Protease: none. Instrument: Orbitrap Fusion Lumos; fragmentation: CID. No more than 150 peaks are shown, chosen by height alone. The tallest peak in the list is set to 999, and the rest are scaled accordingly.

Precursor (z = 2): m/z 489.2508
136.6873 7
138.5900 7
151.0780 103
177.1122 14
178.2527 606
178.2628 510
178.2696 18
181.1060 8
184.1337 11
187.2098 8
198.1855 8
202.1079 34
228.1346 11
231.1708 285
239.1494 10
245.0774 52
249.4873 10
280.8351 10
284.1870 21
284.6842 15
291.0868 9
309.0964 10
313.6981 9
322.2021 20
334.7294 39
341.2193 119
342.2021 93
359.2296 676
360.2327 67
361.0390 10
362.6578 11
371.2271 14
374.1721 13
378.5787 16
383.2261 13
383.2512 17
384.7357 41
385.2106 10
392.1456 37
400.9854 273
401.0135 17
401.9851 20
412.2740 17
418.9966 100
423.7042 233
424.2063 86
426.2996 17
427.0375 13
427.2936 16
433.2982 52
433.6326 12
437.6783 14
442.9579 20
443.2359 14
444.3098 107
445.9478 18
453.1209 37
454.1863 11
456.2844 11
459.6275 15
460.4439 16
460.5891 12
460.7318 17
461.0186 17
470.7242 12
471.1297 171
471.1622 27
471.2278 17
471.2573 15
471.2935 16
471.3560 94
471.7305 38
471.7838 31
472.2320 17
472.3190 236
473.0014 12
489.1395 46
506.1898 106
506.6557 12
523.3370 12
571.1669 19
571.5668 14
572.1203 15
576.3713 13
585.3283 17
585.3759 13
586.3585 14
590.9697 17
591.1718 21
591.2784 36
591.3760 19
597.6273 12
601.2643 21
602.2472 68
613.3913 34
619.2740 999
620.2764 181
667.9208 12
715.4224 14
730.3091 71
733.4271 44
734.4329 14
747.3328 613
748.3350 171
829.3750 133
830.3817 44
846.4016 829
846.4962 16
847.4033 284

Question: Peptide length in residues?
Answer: Length: 8 residues.

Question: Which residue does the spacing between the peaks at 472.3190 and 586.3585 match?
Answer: The residue mass of asparagine (N) is 114.0429, which matches the gap of 114.0395.

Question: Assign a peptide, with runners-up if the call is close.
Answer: DEFNIQVL
Conf.: 99%
Also possible: none close

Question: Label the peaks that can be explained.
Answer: 228.1346 [internal NI], 231.1708 [y(2)], 245.0774 [b(2)], 341.2193 [y(3)-H2O], 342.2021 [y(3)-NH3], 359.2296 [y(3)], 360.2327 [y(3) M+1], 392.1456 [b(3)], 472.3190 [y(4)], 506.1898 [b(4)], 586.3585 [y(5)], 591.2784 [a(5)], 601.2643 [b(5)-H2O], 602.2472 [b(5)-NH3], 619.2740 [b(5)], 620.2764 [b(5) M+1], 730.3091 [b(6)-NH3], 733.4271 [y(6)], 734.4329 [y(6) M+1], 747.3328 [b(6)], 748.3350 [b(6) M+1], 829.3750 [b(7)-NH3], 830.3817 [b(7)-NH3 M+1], 846.4016 [b(7)], 847.4033 [b(7) M+1]

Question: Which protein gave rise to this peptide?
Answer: Cytohesin-1 (CYTH1, Q15438), residues 120 to 127.

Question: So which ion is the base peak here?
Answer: m/z: 619.2740 | Ion: b(5) | Description: the first 5 residues (DEFNI), charge 1+